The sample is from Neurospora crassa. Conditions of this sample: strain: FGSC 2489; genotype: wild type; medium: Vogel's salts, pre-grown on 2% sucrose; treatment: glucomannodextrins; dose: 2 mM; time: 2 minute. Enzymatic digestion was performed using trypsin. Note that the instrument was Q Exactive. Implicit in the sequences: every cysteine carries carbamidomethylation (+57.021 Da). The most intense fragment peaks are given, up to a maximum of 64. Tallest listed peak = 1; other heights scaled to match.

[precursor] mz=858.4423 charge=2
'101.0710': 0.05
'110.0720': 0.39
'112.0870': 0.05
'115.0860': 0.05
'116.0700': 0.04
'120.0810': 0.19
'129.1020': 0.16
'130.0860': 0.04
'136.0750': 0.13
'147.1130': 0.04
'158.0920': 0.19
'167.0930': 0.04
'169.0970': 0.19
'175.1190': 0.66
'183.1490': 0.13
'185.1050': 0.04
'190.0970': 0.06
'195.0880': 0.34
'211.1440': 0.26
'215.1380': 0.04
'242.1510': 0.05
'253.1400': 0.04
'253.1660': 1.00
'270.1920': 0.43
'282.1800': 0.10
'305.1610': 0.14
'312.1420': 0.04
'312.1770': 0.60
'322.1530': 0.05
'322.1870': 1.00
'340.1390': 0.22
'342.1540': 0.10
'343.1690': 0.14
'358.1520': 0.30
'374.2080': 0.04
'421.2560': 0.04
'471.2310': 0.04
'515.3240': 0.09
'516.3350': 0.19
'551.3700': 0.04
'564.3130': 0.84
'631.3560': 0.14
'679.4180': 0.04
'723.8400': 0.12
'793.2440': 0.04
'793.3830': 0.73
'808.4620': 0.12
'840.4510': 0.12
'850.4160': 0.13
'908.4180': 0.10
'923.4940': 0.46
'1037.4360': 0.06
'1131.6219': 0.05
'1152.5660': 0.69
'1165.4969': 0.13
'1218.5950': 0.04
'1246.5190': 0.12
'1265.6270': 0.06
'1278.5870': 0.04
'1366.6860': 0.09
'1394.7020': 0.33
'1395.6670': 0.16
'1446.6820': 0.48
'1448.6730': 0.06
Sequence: IRPAIQEDGGDIEFR (secure, 99%)
Formula: C74H118N22O25 | Precursor mass error: +3.6 ppm | Protein match: HIRA-interacting protein 5 (NCU01779, Q1K5Q0) | Location: 225-239 | Protein's organism: Neurospora crassa | Order not shown by the fragments: I1-R2, P3-A4, G9-D11
Identified fragments: 175.1190 y1, 322.1870 y2, 564.3130 y4, 793.3830 y7, 908.4180 y8, 1037.4360 y9, 1165.4969 y10, 1278.5870 y11, 1446.6820 y13, 723.8400 y13++, 270.1920 b2, 551.3700 b5, 679.4180 b6, 808.4620 b7, 923.4940 b8, 1152.5660 b11, 1265.6270 b12, 1394.7020 b13, 158.0920 y1-NH3, 305.1610 y2-NH3, 253.1660 b2-NH3, 421.2560 b4-NH3, 1366.6860 a13, 169.0970 int(PA), 242.1510 int(IQ), 282.1800 int(PAI), 101.0710 immonium Q, 112.0870 immonium R-NH3, 120.0810 immonium F